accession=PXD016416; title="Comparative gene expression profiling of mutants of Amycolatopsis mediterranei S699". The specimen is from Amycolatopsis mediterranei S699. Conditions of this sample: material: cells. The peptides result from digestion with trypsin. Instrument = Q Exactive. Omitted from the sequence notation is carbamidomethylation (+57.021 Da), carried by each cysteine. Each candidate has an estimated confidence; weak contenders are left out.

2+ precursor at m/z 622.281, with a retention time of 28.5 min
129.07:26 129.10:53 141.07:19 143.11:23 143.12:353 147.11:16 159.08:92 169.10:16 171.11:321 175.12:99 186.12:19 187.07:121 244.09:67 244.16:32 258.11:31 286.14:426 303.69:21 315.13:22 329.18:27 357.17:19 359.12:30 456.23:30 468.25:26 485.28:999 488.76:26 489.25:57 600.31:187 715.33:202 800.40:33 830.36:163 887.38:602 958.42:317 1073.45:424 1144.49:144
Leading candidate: VADAGDDDPNVR
Reliability: almost certain, 99%
Competing matches: none
Elemental formula: C49H78N16O22
Calculated mass: 1242.5477 Da
Matched intensity: 93%
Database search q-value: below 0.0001
Source protein: O-methyltransferase family protein (RAM_09260, A0A9R0NTJ5)
Residues: 170-181
Protein's organism: Amycolatopsis mediterranei
Stretches of unproven order: P9-V11
Peak identities: 175.12 -> y1 +R | 485.28 -> y4 +PNV | 600.31 -> y5 +D | 715.33 -> y6 +D | 830.36 -> y7 +D | 887.38 -> y8 +G | 958.42 -> y9 +A | 1073.45 -> y10 +D | 1144.49 -> y11 +A | 171.11 -> b2 +VA | 286.14 -> b3 +D | 357.17 -> b4 +A | 468.25 -> y4-17 | 143.12 -> a2 | 329.18 -> a4 | 129.07 -> internal AG | 159.08 -> internal AD-28 | 187.07 -> internal AD | 244.09 -> internal DAG | 258.11 -> internal ADA | 315.13 -> internal ADAG | 359.12 -> internal DAGD